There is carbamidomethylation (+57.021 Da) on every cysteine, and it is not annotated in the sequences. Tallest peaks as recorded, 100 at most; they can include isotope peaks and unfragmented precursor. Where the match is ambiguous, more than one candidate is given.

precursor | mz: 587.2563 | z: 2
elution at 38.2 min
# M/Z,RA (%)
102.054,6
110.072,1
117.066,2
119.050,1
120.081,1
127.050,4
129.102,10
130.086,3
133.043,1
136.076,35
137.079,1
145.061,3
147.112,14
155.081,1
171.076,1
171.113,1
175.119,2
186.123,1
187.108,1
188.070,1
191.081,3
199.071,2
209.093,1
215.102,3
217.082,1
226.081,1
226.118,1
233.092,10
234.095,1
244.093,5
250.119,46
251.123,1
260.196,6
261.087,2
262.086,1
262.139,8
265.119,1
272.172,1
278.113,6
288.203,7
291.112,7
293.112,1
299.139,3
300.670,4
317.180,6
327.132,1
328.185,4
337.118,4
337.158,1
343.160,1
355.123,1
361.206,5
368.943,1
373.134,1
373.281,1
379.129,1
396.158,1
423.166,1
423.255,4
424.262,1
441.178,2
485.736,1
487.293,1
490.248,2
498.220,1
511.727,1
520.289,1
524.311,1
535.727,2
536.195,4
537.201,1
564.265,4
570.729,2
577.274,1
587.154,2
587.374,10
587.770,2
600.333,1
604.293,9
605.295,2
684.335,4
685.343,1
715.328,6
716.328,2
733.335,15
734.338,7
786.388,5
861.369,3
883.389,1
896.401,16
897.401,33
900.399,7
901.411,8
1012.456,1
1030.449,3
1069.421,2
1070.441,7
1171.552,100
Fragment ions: 102.054 = immonium E | 129.102 = y1-H2O | 130.086 = y1-NH3 | 136.076 = immonium Y | 137.079 = immonium Y 13C | 147.112 = y1 | 250.119 = a2 | 251.123 = a2 13C | 261.087 = b2-NH3 | 262.139 = y2 | 278.113 = b2 | 343.160 = internal-NEV | 355.123 = internal-ENE-H2O | 361.206 = y3 | 373.134 = internal-ENE | 423.166 = b3-H2O | 441.178 = b3 | 490.248 = y4 | 536.195 = internal-YENE | 537.201 = internal-YENE 13C | 604.293 = y5 | 605.295 = y5 13C | 715.328 = y6-H2O | 716.328 = y6-H2O 13C | 733.335 = y6 | 734.338 = y6 13C | 896.401 = y7
Interpretation: NYYENEVDK
ID confidence: 0.99
Mods: none; Monoisotopic mass: 1172.4986 Da; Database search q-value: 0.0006; Stretches of unproven order: N1-Y2

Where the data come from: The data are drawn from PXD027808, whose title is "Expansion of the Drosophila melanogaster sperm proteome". Species: Drosophila melanogaster. Proteins were subjected to digestion with trypsin. Spectra were acquired on Q Exactive.